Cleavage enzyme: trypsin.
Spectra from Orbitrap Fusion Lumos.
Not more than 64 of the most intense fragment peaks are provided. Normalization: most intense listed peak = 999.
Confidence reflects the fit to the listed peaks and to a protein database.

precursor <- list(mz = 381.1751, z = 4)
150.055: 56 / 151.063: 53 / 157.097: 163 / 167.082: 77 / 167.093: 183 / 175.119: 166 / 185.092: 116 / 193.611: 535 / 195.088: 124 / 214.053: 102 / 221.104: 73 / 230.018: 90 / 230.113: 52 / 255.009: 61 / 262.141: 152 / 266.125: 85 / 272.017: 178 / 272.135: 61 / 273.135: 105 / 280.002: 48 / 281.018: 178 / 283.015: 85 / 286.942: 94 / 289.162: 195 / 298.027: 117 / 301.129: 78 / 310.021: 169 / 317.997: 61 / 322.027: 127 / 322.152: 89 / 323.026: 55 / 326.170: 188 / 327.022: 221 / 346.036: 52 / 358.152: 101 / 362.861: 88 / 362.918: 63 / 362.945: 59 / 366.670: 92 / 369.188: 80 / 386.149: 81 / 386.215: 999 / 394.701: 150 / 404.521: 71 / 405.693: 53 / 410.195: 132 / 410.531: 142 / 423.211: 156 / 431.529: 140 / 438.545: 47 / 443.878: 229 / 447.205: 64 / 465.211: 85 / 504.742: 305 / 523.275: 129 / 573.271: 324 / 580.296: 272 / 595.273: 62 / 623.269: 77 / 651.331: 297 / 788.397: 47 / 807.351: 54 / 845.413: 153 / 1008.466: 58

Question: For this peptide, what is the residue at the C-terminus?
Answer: The residue is arginine (R).

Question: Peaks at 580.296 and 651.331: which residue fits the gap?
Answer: A gap of 71.035 fits alanine (A), residue mass 71.037.

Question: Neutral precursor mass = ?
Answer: First m/z − 1.00728, then × 4: 1520.671 Da.

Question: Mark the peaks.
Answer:
- 175.119: y1 +R
- 289.162: y2 +N
- 386.215: y3 +P
- 193.611: y3++
- 523.275: y4 +H
- 262.141: y4++
- 580.296: y5 +G
- 651.331: y6 +A
- 326.170: y6++
- 788.397: y7 +H
- 394.701: y7++
- 845.413: y8 +G
- 423.211: y8++
- 504.742: y9++ +Y
- 573.271: y10++ +H
- 431.529: y11+++ +M(ox)
- 465.211: y12+++ +T
- 230.113: b3 +GAT
- 272.135: y2-NH3
- 369.188: y3-NH3
- 807.351: b8-CH4SO
- 167.093: internal GH-CO
- 195.088: internal GH
- 266.125: internal GHA
- 273.135: internal HY-CO
- 301.129: internal HY
- 358.152: internal HYG
- 386.149: internal TM(ox)H

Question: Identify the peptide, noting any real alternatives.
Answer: GATM(ox)HYGHAGHPNR
Posterior probability: 99%

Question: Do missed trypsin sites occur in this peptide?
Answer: No missed sites.

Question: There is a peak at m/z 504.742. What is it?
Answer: m/z 504.742 represents y9++, namely the last 9 residues (YGHAGHPNR), charge 2+.

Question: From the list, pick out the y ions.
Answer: y1, y2, y3, y4, y5, y6, y7, y8, y9, y10, y11 and y12.